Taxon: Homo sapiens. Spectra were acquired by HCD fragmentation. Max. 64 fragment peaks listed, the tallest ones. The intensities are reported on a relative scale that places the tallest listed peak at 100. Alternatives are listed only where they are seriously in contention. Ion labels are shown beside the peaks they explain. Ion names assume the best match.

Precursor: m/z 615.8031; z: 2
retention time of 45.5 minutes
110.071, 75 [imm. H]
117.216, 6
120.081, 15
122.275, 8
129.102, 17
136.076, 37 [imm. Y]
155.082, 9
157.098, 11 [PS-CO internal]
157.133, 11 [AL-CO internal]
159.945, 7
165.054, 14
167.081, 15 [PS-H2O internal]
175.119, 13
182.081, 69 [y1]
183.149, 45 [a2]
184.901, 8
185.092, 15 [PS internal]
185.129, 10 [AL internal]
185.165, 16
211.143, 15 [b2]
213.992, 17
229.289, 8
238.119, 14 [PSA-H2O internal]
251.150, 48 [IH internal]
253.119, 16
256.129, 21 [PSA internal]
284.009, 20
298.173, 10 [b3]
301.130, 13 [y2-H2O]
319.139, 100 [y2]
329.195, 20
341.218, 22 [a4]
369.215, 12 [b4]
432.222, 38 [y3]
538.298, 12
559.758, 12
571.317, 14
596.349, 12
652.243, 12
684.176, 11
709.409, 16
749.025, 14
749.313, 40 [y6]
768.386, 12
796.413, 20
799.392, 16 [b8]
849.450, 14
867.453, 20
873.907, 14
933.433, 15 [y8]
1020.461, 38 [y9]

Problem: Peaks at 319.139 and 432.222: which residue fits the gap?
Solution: With a residue mass of 113.084, leucine or isoleucine (L/I) matches the gap of 113.083.

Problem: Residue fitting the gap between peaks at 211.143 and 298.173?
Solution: Gap of 87.030 observed, consistent with residue mass 87.032 for serine (S).

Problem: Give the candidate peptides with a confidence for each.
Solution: LPSALSDDIHY (confident, 99%)

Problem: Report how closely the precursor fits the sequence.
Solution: By calculation the m/z is 615.8037, which means an error of -1.0 ppm.

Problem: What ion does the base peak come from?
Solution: Peak m/z 319.139 -> y2: the last 2 residues (HY), charge 1+.

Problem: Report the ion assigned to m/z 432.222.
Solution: m/z 432.222 is labelled y3, which refers to the last 3 residues (IHY), charge 1+.